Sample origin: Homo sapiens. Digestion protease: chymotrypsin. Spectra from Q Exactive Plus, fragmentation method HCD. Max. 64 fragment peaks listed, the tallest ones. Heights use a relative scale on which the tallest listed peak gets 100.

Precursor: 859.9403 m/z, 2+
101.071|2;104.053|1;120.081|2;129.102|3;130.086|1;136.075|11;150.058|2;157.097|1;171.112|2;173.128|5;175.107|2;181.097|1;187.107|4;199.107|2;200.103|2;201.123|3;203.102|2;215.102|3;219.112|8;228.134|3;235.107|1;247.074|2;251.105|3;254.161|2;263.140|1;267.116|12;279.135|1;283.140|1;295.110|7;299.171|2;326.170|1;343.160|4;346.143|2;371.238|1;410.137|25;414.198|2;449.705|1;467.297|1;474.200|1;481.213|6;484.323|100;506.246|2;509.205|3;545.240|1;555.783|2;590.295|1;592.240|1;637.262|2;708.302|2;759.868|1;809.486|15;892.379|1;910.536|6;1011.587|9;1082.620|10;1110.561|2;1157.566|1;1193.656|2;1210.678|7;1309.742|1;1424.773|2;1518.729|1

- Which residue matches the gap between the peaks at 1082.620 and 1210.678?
  Observed difference: 128.058. Matching residue: glutamine (Q). Residue mass: 128.059.

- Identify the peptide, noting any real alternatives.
  YMDVQATTPLDPRVL
ID confidence: 0.99

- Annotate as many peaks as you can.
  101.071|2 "Imm-Q";104.053|1 "Imm-M";120.081|2 "n/a";129.102|3 "n/a";130.086|1 "n/a";136.075|11 "Imm-Y";150.058|2 "n/a";157.097|1 "n/a";171.112|2 "int(TP-28)";173.128|5 "n/a";175.107|2 "int(TT-28)";181.097|1 "int(TP-18)";187.107|4 "int(DV-28)";199.107|2 "int(TP)";200.103|2 "int(QA)";201.123|3 "n/a";203.102|2 "int(TT)";215.102|3 "int(DV)";219.112|8 "n/a";228.134|3 "int(VQ)";235.107|1 "n/a";247.074|2 "int(MD)";251.105|3 "n/a";254.161|2 "int(PR)";263.140|1 "n/a";267.116|12 "a2";279.135|1 "n/a";283.140|1 "n/a";295.110|7 "b2";299.171|2 "int(VQA)";326.170|1 "int(PLD)";343.160|4 "int(DVQ)";346.143|2 "int(MDV)";371.238|1 "n/a";410.137|25 "b3";414.198|2 "int(DVQA)";449.705|1 "n/a";467.297|1 "y4-17";474.200|1 "int(MDVQ)";481.213|6 "a4";484.323|100 "y4";506.246|2 "n/a";509.205|3 "b4";545.240|1 "n/a";555.783|2 "n/a";590.295|1 "n/a";592.240|1 "n/a";637.262|2 "b5";708.302|2 "b6";759.868|1 "n/a";809.486|15 "y7";892.379|1 "b8-18";910.536|6 "y8";1011.587|9 "y9";1082.620|10 "y10";1110.561|2 "n/a";1157.566|1 "n/a";1193.656|2 "y11-17";1210.678|7 "y11";1309.742|1 "y12";1424.773|2 "y13";1518.729|1 "n/a"

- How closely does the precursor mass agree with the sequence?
  Since the calculated m/z is 859.9427, the error works out to -2.8 ppm.

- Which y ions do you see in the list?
  y4, y7, y8, y9, y10, y11, y12 and y13.